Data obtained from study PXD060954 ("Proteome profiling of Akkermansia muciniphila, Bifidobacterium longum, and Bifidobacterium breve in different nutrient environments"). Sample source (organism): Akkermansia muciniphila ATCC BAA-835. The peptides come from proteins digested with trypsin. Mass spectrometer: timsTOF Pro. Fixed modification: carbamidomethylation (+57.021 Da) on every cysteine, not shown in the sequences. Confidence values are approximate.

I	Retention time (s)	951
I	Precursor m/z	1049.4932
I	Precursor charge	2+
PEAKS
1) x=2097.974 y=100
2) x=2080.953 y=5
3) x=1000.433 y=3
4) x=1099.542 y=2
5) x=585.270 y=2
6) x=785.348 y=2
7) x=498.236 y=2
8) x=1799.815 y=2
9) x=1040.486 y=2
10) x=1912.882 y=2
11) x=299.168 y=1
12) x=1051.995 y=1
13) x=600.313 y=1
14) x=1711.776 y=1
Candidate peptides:
1) NALAQTEQEISQAESHDAR (90%)
Modifications: none | Molecular formula: C84H136N28O35 | Monoisotopic mass: 2096.9723 Da | Precursor mass error: -0.2 ppm | Intensity explained: 91% | Backbone bonds with an ion: 6 of 18 | Protein: Lipoprotein (Amuc_1486, B2UL35) | Taxon: Akkermansia muciniphila
Ions assigned: 2097.974: precursor | 1000.433: y9 | 585.270: y5 | 785.348: y7 | 498.236: y4 | 1799.815: y16 | 1040.486: precursor-H2O 2+ | 1912.882: y17 | 299.168: b3